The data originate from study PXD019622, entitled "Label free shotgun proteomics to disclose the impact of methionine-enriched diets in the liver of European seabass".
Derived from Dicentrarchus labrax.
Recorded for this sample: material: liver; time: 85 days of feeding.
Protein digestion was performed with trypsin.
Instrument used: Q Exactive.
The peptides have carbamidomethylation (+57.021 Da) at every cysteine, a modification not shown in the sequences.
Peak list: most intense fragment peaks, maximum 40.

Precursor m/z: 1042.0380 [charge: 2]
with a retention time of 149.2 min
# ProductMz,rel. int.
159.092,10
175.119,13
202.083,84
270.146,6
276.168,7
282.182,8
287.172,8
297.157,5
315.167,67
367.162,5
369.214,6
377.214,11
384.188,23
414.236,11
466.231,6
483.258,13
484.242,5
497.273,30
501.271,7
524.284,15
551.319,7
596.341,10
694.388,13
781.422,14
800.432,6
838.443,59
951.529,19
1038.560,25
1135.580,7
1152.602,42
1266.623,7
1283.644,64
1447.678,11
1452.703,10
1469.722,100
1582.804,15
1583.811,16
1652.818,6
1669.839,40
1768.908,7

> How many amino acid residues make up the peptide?
19 residues long.

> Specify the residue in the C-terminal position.
Arginine [R].

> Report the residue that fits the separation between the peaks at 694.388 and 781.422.
For a gap of 87.034, the match is serine (S), with residue mass 87.032.

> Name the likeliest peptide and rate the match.
SNLVSIWMNSIGSGLFTTR
P(correct): 99%

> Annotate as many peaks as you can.
1469.722: y13
202.083: b2
315.167: b3
1283.644: y12
838.443: y8
1152.602: y11
1669.839: y15
1038.560: y10
951.529: y9
1583.811: y14 13C
524.284: y4
1582.804: y14
781.422: y7
175.119: y1
483.258: b5-H2O
694.388: y6
414.236: b4
377.214: y3
159.092: imm W
1452.703: y13-NH3
596.341: b6-H2O
287.172: a3
1266.623: y12-NH3
1768.908: y16
1135.580: y11-NH3
501.271: b5
276.168: y2
800.432: b7
1652.818: y15-NH3
297.157: b3-H2O
484.242: b5-NH3

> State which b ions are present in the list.
b2, b3, b4, b5 and b7.

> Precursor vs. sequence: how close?
We calculate m/z 1042.0357, so the error is +2.2 ppm.

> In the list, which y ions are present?
y1, y2, y3, y4, y6, y7, y8, y9, y10, y11, y12, y13, y14, y15 and y16.